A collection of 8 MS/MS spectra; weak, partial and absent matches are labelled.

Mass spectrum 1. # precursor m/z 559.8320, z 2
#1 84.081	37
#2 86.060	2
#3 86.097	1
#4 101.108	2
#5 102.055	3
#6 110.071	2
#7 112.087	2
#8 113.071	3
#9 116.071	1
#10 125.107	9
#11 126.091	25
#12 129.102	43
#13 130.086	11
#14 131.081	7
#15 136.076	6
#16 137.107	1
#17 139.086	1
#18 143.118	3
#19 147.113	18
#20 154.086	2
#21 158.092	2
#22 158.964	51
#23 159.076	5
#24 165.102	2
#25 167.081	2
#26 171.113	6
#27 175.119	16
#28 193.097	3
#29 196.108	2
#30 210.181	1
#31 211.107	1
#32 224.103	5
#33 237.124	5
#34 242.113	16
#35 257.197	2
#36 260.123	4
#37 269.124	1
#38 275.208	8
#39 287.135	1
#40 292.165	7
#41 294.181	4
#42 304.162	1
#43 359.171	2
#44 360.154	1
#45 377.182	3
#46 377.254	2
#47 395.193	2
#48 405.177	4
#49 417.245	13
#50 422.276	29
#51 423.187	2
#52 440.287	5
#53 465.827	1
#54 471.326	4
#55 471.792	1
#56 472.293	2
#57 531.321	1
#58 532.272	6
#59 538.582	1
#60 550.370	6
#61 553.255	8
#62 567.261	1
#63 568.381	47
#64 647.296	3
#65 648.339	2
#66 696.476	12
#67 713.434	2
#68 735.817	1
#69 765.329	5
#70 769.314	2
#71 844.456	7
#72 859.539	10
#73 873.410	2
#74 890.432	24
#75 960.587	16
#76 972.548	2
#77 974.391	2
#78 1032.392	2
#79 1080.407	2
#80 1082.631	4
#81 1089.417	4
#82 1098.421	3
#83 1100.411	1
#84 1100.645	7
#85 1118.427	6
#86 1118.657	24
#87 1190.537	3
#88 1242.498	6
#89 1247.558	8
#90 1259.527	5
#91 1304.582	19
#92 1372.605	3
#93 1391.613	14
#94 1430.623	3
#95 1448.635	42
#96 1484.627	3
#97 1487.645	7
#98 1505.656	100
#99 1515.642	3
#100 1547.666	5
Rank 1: GTTYKPPVKK - 0.99
Molecular formula: C52H87N13O14
Intensity explained: 39%
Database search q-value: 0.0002
Protein: Putative rhomboid family protein (NVIE_029200, A0A060HNY9)
Species: Nitrososphaera viennensis
Stretches of unproven order: P7-V8
Annotation: imm. K-NH3 = 84.081, imm. K = 101.108, y1-H2O = 129.102, y1-NH3 = 130.086, a2 = 131.081, imm. Y = 136.076, y1 = 147.113, b2 = 159.076, b3-H2O = 242.113, y2-H2O = 257.197, b3 = 260.123, y2 = 275.208, int(PPV) = 294.181, a4 = 395.193, b4-H2O = 405.177, int(KPPV) = 422.276, b4 = 423.187, y4 = 471.326, y8-H2O^2 = 471.792, y8-H2O^2 iso1 = 472.293, y9^2 = 531.321, y5 = 568.381, b6 = 648.339, y6 = 696.476, b8 = 844.456, y7 = 859.539, y8 = 960.587, b9 = 972.548, parent = 1118.657

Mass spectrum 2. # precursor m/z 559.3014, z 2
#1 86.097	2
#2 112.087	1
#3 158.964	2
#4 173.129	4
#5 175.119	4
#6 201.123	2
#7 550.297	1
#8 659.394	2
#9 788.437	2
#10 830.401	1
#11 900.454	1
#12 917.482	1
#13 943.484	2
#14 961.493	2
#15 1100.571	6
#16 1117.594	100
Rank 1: unidentified

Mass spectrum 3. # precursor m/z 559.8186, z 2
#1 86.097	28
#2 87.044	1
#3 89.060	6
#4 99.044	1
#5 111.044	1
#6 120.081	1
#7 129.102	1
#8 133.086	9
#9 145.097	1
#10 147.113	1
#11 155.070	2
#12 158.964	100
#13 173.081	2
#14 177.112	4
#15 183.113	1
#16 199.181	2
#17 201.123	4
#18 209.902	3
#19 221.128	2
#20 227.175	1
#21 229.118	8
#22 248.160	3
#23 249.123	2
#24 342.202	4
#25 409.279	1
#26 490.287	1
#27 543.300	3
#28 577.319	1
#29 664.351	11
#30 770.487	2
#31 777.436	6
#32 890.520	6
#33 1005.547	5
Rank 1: IDLLSSLETK - 0.99
Molecular formula: C49H87N11O18
Intensity explained: 36%
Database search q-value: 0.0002
Protein: UDP-N-acetyl-D-mannosamine dehydrogenase (NVIE_007590, A0A060HHE4)
Species: Nitrososphaera viennensis
Stretches of unproven order: L7-E8
Annotation: imm. L/I = 86.097, y1-H2O = 129.102, y1 = 147.113, a2 = 201.123, b2 = 229.118, y2 = 248.160, b3 = 342.202, y4 = 490.287, y5 = 577.319, y6 = 664.351, y7 = 777.436, y8 = 890.520, y9 = 1005.547

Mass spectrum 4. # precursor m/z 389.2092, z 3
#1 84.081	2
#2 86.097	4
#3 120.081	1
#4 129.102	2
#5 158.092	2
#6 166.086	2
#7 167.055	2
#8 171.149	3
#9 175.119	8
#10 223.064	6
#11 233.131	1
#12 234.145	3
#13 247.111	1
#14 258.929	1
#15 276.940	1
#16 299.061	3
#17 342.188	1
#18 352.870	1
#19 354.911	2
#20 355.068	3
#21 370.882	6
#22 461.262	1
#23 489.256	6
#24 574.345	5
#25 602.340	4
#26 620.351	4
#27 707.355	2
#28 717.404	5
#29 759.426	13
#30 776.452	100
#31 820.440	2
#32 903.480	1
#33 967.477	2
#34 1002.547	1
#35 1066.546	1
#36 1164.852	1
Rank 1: VVM[Oxidation]LTEKDSK - 0.90
Molecular formula: C49H88N12O18S
Intensity explained: 13%
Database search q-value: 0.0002
Protein: Putative PQQ dependent glucose 1-dehydrogenase (NVIE_023630, A0A060HMB7)
Species: Nitrososphaera viennensis
Stretches of unproven order: T5-D8, S9-K10
Annotation: imm. K-NH3 = 84.081, imm. L/I = 86.097, y1-H2O = 129.102, y3-H2O^2 = 166.086, a2 = 171.149, y2 = 234.145, y6 = 707.355, y7 = 820.440, y8-CH4SO = 903.480, y8 = 967.477, y9-CH4SO = 1002.547, y9 = 1066.546

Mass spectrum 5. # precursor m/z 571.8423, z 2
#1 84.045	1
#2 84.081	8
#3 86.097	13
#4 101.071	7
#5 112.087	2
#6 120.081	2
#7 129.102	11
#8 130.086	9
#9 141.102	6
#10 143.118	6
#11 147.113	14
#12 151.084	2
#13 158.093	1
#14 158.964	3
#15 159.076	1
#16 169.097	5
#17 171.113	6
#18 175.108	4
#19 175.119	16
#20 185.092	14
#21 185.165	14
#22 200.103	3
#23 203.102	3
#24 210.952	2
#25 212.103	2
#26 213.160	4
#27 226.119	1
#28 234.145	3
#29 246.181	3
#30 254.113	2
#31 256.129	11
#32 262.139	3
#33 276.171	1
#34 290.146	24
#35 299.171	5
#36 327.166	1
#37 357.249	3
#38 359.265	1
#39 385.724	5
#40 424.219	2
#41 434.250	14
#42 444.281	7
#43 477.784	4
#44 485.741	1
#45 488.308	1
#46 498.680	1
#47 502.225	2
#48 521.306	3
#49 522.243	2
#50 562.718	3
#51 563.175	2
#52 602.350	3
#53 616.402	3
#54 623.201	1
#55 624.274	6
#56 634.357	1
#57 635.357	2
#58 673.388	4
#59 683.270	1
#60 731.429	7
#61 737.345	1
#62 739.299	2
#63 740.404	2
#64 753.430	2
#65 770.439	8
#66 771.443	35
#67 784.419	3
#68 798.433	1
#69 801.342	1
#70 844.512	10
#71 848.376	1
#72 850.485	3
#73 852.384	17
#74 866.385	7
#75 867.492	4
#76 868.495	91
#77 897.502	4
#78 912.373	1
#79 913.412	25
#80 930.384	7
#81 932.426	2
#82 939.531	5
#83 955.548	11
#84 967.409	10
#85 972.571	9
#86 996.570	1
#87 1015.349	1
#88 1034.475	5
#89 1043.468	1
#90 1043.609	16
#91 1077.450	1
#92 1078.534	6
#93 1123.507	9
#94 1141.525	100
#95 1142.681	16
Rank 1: VAQLDKEIVK - 0.99
Molecular formula: C51H91N13O16
Intensity explained: 24%
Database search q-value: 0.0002
Protein: A-type ATP synthase subunit I (atpI, A0A060HN12)
Species: Nitrososphaera viennensis
Stretches of unproven order: none
Annotation: imm. E-H2O = 84.045, imm. K-NH3 = 84.081, imm. L/I = 86.097, imm. Q = 101.071, y1-H2O = 129.102, y1-NH3 = 130.086, a2 = 143.118, y1 = 147.113, b2 = 171.113, y2 = 246.181, b3 = 299.171, y3 = 359.265, y8-H2O^2 = 477.784, y4 = 488.308, y5 = 616.402, y6 = 731.429, b7 = 784.419, y7 = 844.512, b8 = 897.502, y8-NH3 = 955.548, y8 = 972.571, b9 = 996.570, y9 = 1043.609, parent = 1142.681

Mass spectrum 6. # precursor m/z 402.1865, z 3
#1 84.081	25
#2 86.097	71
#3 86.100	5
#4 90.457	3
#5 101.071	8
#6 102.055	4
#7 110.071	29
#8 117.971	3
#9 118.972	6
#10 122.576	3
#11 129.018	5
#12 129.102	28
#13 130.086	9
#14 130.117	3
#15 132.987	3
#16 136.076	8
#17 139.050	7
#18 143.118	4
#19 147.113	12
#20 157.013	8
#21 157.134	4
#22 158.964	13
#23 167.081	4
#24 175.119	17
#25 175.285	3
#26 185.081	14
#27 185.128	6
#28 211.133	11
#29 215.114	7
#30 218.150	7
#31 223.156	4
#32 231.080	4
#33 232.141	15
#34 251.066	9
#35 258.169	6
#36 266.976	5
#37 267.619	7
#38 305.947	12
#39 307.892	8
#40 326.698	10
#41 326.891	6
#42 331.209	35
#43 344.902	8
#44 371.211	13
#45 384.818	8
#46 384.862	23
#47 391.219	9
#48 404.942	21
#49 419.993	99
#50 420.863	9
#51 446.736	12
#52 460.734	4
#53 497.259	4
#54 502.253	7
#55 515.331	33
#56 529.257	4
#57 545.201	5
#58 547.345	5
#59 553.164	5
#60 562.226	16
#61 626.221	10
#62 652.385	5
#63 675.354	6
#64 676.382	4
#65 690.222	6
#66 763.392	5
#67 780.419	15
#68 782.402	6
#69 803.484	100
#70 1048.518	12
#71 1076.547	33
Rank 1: M[Oxidation]M[Oxidation]EEHIAVGR - 0.99
Molecular formula: C48H81N15O17S2
Intensity explained: 30%
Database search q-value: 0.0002
Protein: Putative chlorite dismutase (NVIE_029620, A0A060HQ41)
Species: Nitrososphaera viennensis
Stretches of unproven order: M2-E3, I6-A7
Annotation: imm. L/I = 86.097, imm. E = 102.055, imm. H = 110.071, y1 = 175.119, y2-NH3 = 215.114, b2-CH4SO = 231.080, y2 = 232.141, y5^2 = 258.169, y6^2 = 326.698, y3 = 331.209, y7^2 = 391.219, y8-H2O^2 = 446.736, y9-CH4SO^2 = 497.259, y5 = 515.331, y9^2 = 529.257, b4 = 553.164, b5-CH4SO = 626.221, y6 = 652.385, b5 = 690.222

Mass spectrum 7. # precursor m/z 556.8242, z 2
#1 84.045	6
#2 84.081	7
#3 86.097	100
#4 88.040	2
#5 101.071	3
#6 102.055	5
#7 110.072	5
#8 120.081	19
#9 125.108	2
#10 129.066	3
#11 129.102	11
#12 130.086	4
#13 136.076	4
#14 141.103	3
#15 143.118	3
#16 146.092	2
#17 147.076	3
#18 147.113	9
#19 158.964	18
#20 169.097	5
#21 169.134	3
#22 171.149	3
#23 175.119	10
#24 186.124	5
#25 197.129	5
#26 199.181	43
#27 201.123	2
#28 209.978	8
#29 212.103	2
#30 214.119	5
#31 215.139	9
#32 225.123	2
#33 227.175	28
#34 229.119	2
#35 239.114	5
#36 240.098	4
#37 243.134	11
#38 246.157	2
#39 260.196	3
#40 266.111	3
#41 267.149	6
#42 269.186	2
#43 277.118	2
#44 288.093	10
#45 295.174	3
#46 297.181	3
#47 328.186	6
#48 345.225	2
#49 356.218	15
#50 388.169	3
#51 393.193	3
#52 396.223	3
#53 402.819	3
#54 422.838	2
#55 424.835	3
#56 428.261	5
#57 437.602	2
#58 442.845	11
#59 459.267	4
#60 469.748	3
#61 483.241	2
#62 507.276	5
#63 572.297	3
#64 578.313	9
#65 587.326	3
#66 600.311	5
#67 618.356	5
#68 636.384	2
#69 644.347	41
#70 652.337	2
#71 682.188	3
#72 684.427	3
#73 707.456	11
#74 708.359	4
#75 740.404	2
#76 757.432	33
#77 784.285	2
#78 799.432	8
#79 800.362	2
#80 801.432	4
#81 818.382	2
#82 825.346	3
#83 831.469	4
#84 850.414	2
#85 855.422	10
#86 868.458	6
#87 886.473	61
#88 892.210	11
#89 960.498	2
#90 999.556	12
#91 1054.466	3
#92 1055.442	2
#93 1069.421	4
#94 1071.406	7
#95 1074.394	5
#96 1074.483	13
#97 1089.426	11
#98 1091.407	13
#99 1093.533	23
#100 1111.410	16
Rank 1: ILEIGQNGIR - 0.99
Molecular formula: C48H85N15O15
Intensity explained: 48%
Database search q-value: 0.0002
Protein: Uncharacterized protein (NVIE_026960, A0A060HND6)
Species: Nitrososphaera viennensis
Stretches of unproven order: G8-I9
Annotation: imm. E-H2O = 84.045, imm. L/I = 86.097, imm. Q = 101.071, imm. E = 102.055, y1 = 175.119, a2 = 199.181, int(LE-CO) = 215.139, int(LE-H2O) = 225.123, b2 = 227.175, int(LE) = 243.134, y3 = 345.225, b3 = 356.218, y4 = 459.267, y5 = 587.326, y6 = 644.347, y7-NH3 = 740.404, y7 = 757.432, y8-H2O = 868.458, y8 = 886.473, y9 = 999.556

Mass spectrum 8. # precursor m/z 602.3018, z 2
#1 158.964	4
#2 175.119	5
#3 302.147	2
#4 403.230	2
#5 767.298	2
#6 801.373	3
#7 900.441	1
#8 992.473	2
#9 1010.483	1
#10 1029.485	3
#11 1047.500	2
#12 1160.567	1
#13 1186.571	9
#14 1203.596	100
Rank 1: REEVTGEVER - 0.90
Molecular formula: C48H82N16O20
Intensity explained: 84%
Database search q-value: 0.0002
Stretches of unproven order: E2-E7
Annotation: y1 = 175.119, y3 = 403.230, b7 = 801.373, b8 = 900.441, b9 = 1029.485, y9 = 1047.500, parent = 1203.596

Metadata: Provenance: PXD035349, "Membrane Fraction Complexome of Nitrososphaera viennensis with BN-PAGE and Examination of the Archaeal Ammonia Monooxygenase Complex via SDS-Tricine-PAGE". This one is from Nitrososphaera viennensis EN76. The enzyme used for digestion was trypsin. Measurements were performed with Q Exactive HF as the instrument. Note that fragments of known charge are reported as if singly charged.